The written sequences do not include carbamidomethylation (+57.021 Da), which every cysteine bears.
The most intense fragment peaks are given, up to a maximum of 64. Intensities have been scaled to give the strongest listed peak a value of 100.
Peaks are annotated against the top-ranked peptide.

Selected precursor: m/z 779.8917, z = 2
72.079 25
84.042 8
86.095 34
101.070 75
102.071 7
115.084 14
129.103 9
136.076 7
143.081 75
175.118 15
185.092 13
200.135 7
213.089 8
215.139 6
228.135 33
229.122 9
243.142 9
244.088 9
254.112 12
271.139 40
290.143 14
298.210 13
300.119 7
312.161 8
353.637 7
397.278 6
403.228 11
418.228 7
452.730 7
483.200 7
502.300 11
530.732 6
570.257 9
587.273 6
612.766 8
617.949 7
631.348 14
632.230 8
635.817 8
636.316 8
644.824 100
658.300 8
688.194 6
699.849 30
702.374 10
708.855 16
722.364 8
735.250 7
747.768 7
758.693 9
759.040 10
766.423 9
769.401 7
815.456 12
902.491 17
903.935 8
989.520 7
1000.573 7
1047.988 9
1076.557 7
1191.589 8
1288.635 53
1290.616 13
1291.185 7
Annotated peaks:
72.079 → immonium V
86.095 → immonium L/I
101.070 → immonium Q
115.084 → a1
143.081 → b1
175.118 → y1
243.142 → a2
254.112 → b2-NH3
271.139 → b2
290.143 → y2
300.119 → internal-PDS
403.228 → y3
502.300 → y4
570.257 → b5
631.348 → y5
635.817 → y12-H2O 2+
636.316 → y12-NH3 2+
644.824 → y12 2+
699.849 → y13-H2O 2+
702.374 → y6
708.855 → y13 2+
815.456 → y7
902.491 → y8
989.520 → y9
1076.557 → y10
1191.589 → y11
1288.635 → y12
Peptide matches:
#1 [+43.0058]-VQPDSSSLAEVLDR [fair]
Measured neutral mass: 1557.769 Da

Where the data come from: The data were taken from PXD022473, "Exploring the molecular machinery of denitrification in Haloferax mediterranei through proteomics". Organism(s): Haloferax mediterranei ATCC 33500. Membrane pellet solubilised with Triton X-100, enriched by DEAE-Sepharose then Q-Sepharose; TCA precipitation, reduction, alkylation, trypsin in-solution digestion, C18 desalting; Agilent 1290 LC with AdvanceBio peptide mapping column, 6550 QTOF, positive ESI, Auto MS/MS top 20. Recorded for this sample: strain: R-4 (ATCC 33500); material: membrane fraction (detergent micelles); genotype: wild type; treatment: anaerobic with 50 mM nitrate (denitrifying); time: 6 days anaerobic incubation; medium: 20% salt water with 0.5% yeast extract; extract: Triton X-100 solubilised membrane proteins; method: reversed-phase peptide LC, positive ESI QTOF, Auto MS/MS. The protein sample was treated with trypsin for digestion. Ion dissociation was performed by CID.